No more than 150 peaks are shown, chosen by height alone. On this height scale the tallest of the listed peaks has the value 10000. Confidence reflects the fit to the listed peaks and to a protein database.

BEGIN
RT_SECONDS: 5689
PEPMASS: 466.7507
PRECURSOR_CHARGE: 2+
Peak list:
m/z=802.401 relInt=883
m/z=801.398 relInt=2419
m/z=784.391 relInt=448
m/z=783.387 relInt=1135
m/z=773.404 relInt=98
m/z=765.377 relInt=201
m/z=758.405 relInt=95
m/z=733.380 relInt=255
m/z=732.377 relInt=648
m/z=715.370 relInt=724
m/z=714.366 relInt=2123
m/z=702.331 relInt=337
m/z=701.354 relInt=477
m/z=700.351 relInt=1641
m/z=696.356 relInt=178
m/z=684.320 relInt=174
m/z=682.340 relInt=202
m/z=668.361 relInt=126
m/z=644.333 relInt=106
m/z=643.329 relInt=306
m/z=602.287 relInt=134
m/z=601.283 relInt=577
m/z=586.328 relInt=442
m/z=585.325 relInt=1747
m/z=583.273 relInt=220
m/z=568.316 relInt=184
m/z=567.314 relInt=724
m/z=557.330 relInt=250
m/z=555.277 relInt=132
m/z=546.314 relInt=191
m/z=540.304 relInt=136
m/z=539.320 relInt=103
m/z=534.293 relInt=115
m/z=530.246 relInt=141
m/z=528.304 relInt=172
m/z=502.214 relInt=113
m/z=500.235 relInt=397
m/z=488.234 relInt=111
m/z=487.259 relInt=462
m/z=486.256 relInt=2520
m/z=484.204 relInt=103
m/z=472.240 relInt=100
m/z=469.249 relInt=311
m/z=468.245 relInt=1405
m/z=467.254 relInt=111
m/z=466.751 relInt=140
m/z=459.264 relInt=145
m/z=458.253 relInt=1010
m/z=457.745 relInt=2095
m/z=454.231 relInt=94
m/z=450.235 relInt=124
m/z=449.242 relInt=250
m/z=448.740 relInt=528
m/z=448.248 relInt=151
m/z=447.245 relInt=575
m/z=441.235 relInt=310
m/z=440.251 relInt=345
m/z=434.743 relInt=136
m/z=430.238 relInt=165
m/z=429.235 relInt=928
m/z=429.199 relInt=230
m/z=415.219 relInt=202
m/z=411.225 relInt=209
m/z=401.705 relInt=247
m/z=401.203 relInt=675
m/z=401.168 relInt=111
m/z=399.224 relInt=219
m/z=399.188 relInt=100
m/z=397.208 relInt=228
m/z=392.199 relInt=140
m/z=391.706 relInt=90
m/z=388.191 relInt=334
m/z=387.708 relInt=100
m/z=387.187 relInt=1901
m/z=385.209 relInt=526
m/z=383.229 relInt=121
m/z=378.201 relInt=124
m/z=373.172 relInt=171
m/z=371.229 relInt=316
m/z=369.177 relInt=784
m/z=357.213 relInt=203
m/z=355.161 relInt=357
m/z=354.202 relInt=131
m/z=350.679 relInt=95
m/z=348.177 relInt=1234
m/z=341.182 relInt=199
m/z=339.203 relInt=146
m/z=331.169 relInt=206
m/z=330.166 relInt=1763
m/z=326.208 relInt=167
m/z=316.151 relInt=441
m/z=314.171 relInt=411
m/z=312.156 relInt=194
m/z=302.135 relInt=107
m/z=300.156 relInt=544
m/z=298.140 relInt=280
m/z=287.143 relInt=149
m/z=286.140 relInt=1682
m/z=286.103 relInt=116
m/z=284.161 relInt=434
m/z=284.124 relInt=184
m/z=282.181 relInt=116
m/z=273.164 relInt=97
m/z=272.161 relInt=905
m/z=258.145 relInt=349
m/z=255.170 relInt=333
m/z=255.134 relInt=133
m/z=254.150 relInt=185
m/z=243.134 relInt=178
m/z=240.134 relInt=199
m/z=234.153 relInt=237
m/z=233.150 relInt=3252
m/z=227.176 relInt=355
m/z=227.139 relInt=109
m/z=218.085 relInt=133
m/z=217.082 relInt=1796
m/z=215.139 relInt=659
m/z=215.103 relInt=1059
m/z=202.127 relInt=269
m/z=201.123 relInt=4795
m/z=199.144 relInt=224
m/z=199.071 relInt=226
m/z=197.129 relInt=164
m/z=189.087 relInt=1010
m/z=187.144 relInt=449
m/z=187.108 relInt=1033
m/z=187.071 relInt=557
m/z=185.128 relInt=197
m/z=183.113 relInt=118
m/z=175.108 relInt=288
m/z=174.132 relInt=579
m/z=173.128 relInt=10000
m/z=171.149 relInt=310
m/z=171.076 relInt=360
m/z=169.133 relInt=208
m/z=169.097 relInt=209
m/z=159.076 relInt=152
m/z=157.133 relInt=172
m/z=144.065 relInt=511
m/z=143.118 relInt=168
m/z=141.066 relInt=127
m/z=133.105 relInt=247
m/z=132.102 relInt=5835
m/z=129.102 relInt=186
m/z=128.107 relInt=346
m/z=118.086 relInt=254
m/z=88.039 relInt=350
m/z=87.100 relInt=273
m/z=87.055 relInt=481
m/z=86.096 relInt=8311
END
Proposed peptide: SLADVVDTL
How sure: 0.99
Lower-ranked matches: n/a
Monoisotopic mass: 931.4862 Da
Error: +0.7 ppm
Matched intensity: 80%
Backbone bonds with an ion: 7 of 8
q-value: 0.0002
Precursor neutral mass: 931.487 Da
Order taken from the database: S1-L2
Labelled peaks: L/I immonium 86.096, L/I immonium M+1 87.100, D immonium 88.039, y1 132.102, y1 M+1 133.105, int LA-CO 157.133, int AD-CO 159.076, int VV-CO 171.149, a2 173.128, a2 M+1 174.132, b2-H2O 183.113, int LA 185.128, int AD 187.071, int DV-CO 187.108, int DT-CO 189.087, int DT-H2O 199.071, int VV 199.144, b2 201.123, b2 M+1 202.127, int DV 215.103, y2-H2O 215.139, int DT 217.082, int DT M+1 218.085, y2 233.150, y2 M+1 234.153, b3-H2O 254.150, b3 272.161, b3 M+1 273.164, int ADV 286.140, int ADV M+1 287.143, int VDT-H2O 298.140, int LAD 300.156, int DVV 314.171, int VDT 316.151, y3-H2O 330.166, y3-H2O M+1 331.169, y3 348.177, b4-H2O 369.177, int ADVV 385.209, b4 387.187, b4 M+1 388.191, int VVDT 415.219, int DVVD 429.199, y4-H2O 429.235, y4-H2O M+1 430.238, y4 447.245, y4 M+1 448.248, prec-H2O^2 457.745, prec^2 466.751, prec^2 M+1 467.254, b5 486.256, b5 M+1 487.259, y5-H2O 528.304, y5 546.314, a6 557.330, b6-H2O 567.314, b6-H2O M+1 568.316, b6 585.325, b6 M+1 586.328, y6-H2O 643.329, y6-H2O M+1 644.333, b7-H2O 682.340, b7 700.351, b7 M+1 701.354, y7-H2O 714.366, y7-H2O M+1 715.370, y7 732.377, y7 M+1 733.380, a8 773.404, b8-H2O 783.387, b8-H2O M+1 784.391, b8 801.398, b8 M+1 802.401
Apparently also in the isolation window: GLLDYPVGV (2+), giving y1 118.086, y2 175.108, y4 371.229, b4 399.224, y5 534.293, b7 758.405

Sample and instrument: The sample derives from Homo sapiens. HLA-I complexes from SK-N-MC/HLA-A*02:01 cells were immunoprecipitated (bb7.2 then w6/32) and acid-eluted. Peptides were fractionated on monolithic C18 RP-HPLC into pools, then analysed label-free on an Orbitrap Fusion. Conditions of this sample: run type: fraction series; strain: SK-N-MC expressing HLA-A*02:01; material: cells; health: Ewing sarcoma; treatment: interferon gamma; dose: 100 IU/mL; time: 24 h; extract: HLA class I peptides (bb7.2 immunoprecipitation); fraction: 6. Sample preparation did not include digestion with a protease. MS/MS on Orbitrap Fusion, fragmentation by HCD.